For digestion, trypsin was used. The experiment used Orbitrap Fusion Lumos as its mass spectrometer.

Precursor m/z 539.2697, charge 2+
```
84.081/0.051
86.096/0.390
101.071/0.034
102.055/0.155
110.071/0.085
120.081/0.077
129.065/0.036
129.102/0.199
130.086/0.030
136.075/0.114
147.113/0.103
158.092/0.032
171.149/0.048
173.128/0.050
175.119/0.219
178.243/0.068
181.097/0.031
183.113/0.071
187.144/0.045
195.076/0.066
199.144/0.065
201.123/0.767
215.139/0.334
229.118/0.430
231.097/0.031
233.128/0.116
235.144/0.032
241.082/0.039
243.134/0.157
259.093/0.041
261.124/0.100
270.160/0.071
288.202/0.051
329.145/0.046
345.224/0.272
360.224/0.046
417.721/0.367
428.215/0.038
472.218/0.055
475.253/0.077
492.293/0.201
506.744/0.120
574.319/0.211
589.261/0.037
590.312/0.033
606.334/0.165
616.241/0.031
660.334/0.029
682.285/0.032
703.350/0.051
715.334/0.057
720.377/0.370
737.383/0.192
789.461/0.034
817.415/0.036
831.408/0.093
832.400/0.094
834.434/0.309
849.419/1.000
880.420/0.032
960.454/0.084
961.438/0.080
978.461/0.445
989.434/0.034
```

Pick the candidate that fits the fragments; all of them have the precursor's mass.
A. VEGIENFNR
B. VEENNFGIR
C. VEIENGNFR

Select B (VEENNFGIR). Matched b and y ions per candidate: 4 for A, 9 for B and 4 for C.

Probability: 0.99
Fragment annotation: y7 = 849.419; a2 = 201.123; y8 = 978.461; b2 = 229.118; Imm-L/I = 86.096; y6 = 720.377; y3 = 345.224; y1 = 175.119; y4 = 492.293; y5 = 606.334; Imm-E = 102.055; y7-17 = 832.400; y7-18 = 831.408; y8-18 = 960.454; y8-17 = 961.438; Imm-F = 120.081; y2 = 288.202; y6-17 = 703.350; internal-EE = 259.093; internal-EE-18 = 241.082; y1-17 = 158.092; internal-EE-28 = 231.097
Apparently also in the isolation window: IEPYVDNVK [z=2] - y1 = 147.113; b2 = 243.134; y3 = 360.224; y4 = 475.253; y5 = 574.319; y6 = 737.383; y7 = 834.434